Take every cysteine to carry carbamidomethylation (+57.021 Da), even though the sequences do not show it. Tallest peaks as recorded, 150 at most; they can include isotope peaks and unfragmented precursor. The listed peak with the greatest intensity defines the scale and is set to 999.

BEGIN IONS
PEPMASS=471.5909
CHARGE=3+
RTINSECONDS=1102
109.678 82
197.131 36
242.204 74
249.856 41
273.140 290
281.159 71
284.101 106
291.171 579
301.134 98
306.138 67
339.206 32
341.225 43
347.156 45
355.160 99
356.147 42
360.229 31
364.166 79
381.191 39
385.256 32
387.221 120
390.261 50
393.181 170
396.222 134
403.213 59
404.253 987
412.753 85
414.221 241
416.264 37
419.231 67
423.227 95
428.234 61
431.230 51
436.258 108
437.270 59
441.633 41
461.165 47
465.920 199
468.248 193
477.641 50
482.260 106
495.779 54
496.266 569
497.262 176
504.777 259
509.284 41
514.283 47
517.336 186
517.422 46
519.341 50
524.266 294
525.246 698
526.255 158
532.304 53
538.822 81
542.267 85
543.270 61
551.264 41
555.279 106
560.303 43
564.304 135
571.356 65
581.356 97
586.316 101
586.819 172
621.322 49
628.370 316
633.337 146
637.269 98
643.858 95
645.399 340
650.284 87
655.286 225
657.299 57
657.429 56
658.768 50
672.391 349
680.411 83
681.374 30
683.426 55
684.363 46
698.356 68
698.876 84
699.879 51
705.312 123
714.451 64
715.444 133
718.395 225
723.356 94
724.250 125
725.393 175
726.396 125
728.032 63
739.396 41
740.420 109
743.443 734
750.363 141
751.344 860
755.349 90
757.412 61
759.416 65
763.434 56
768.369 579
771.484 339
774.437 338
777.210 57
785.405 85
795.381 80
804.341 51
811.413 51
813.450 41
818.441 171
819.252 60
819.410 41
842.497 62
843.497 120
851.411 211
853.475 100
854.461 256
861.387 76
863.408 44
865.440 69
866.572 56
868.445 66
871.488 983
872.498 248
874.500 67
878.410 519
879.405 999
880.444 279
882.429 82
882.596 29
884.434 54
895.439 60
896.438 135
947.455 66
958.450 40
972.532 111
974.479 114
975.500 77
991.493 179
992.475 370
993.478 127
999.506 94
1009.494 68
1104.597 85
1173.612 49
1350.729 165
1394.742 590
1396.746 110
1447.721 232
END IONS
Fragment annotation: y3 +SGK at 291.171, y4 +I at 404.253, y5 +I at 517.336, y6 +Q at 645.399, y7 +E at 774.437, y8 +P at 871.488, y9++ +H at 504.777, y10++ +Y at 586.316, b4 at 542.267, b6 +PE at 768.369, b7 +Q at 896.438, b8 +I at 1009.494, y4-NH3 at 387.221, y6-NH3 at 628.370, y7-NH3 at 757.412, y8-H2O at 853.475, y8-NH3 at 854.461, y9-H2O++ at 495.779, y9-NH3++ at 496.266, b4-H2O at 524.266, b4-NH3 at 525.246, b5-H2O at 621.322, b6-H2O at 750.363, b6-NH3 at 751.344, b7-H2O at 878.410, b7-NH3 at 879.405, b8-H2O at 991.493, b8-NH3 at 992.475, b9-H2O at 1104.597, parent-NH3+++ at 465.920, internal-PEQ at 355.160, internal-PEQI at 468.248, b4 iso1 at 543.270, y8 iso1 at 872.498, b8-NH3 iso1 at 993.478
Candidates, best first:
1. QLYHPEQIISGK, probability 0.99
Modified residues: none; Mass error: +3.5 ppm; Explained intensity: 49%; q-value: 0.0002; Measured neutral mass: 1411.751 Da

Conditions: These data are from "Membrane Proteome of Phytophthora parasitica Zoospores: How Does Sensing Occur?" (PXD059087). Sample species: Phytophthora nicotianae. Conditions of this sample: material: zoospore flagella membrane fraction; time: zoospore stage; medium: V8 liquid medium, then 2% water agar for 7 days, zoospores released in water; extract: membrane-enriched (Mem-PER), SDS-PAGE gel band in-gel tryptic digest. Proteolysis was carried out with trypsin. These spectra were measured on timsTOF Pro.